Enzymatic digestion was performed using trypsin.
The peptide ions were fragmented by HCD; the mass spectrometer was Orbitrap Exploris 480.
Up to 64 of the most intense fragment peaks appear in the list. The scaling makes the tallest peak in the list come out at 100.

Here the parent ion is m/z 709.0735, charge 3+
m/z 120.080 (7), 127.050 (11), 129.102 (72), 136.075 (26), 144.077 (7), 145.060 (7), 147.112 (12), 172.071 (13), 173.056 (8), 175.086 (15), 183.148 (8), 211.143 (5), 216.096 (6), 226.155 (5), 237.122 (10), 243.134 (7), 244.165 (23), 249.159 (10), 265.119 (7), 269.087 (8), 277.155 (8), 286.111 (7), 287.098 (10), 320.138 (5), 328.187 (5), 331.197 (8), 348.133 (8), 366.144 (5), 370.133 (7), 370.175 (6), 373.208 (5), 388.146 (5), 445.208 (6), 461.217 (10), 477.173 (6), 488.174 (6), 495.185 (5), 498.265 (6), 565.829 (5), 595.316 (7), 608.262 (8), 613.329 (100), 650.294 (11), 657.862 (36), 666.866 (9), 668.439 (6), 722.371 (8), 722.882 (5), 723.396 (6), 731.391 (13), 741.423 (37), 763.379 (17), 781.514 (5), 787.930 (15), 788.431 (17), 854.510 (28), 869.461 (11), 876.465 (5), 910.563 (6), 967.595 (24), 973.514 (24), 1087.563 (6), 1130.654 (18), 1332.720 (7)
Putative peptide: KVDVLLLEKNPLLADETSK
Estimated probability: 90%
Formula: C95H165N23O31 | Calculated monoisotopic mass: 2124.2042 Da | Precursor error: -2.6 ppm | Intensity explained: 21% | Bonds covered: 9 of 18 | Neutral mass: 2124.199 Da
Fragment assignments: y1-H2O at 129.10, y9 at 973.51, y7 at 763.38, y1 at 147.11, y6 at 650.29, y10 at 1087.56, b6 at 668.44, b8 at 910.56, b7 at 781.51, b2-NH3 at 211.14, y8 at 876.47